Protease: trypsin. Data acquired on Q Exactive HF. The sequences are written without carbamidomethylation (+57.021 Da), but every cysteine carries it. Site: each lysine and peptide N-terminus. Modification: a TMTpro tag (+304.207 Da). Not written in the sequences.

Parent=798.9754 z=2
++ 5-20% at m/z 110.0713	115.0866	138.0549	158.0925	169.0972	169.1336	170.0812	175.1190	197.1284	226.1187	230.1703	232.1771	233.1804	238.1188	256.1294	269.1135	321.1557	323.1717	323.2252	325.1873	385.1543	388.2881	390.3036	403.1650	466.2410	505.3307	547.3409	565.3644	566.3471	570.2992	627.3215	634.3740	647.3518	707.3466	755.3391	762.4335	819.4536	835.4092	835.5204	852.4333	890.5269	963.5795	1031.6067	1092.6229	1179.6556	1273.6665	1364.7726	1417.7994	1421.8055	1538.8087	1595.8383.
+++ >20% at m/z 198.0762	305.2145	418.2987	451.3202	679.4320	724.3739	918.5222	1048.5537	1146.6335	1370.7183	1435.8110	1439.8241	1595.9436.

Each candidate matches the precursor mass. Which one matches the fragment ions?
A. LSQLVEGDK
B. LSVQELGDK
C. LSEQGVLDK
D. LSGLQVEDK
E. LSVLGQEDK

Candidate C: LSEQGVLDK.

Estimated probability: 0.99
Peak annotations: 451.32 (y1), 1146.63 (b8), 918.52 (b6), 418.30 (b1), 305.21 (tag ion), 679.43 (y3), 819.45 (b5), 835.52 (y5), 1179.66 (y8), 566.35 (y2), 634.37 (b3), 1031.61 (b7), 762.43 (b4), 390.30 (a1), 505.33 (b2), 890.53 (a6), 963.58 (y6), 1092.62 (y7)